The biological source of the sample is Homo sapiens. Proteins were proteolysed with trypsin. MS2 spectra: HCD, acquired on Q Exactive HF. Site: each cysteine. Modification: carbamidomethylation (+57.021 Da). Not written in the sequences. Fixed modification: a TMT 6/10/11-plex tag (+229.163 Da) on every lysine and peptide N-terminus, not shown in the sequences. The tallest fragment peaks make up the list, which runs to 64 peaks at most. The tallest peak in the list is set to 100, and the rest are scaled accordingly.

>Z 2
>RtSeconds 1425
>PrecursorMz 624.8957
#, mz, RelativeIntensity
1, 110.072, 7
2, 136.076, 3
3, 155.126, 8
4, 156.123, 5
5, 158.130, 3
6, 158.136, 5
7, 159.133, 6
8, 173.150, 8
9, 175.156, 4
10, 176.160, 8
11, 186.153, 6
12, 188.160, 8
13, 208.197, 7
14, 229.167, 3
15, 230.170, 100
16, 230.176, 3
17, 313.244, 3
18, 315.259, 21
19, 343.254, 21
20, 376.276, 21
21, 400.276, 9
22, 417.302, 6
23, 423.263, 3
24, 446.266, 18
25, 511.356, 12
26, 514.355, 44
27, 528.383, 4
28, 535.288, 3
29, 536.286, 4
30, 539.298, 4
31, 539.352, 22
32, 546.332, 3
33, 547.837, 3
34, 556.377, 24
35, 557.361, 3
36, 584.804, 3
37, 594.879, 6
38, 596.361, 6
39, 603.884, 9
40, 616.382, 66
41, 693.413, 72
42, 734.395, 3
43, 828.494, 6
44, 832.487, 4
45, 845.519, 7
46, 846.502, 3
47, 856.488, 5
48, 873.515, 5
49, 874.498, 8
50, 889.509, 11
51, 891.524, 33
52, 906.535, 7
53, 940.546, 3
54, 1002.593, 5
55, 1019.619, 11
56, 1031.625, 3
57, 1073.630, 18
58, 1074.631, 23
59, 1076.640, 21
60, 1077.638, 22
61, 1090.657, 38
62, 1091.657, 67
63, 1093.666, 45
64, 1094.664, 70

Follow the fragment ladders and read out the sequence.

The uncharged mass of the precursor at m/z 624.8957 (2+) is 1247.777 Da.

Beginning at water plus a proton (19.018), read the y ions from the C-terminus:
y1 376.276: +357.258 = K(+229.16)
y3 596.361: +220.085 = tentatively G + Y, order unknown
y4 693.413: +97.052 = P
y6 906.535: +213.122 = tentatively G + R, or N + V, order unknown
Going from the last y ion to the whole peptide (MH+): 342.25 = L/I with the terminal +229.16

With a proton (1.007) as the starting point, the b ladder from the N-terminus reads:
b1 343.254: +342.247 = L/I with the terminal +229.16
b2 400.276: +57.022 = G
b3 556.377: +156.101 = R
b 873.515: +317.138 = tentatively M + W, order unknown
From the final b ion to the full peptide (MH+, water subtracted): 357.26 = K(+229.16)

Putting the steps together: LGRP<220.085>K. This is not a full sequence. Mass does not tell L from I, so L stands for either.

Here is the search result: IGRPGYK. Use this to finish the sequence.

GY accounts for the 220.085 gap (calc. 220.085).
Whole peptide: calculated 1247.776 Da, measured 1247.777.

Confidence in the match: highly likely, 95%
Explained peaks: {"136.076": "Y immonium", "230.170": "intact tag", "315.259": "a1", "343.254": "b1", "376.276": "y1", "400.276": "b2", "528.383": "a3", "539.352": "b3-NH3", "556.377": "b3", "596.361": "y3", "616.382": "precursor-NH3²⁺", "693.413": "y4", "832.487": "y5-NH3", "845.519": "a6", "856.488": "b6-NH3", "873.515": "b6", "889.509": "y6-NH3", "906.535": "y6"}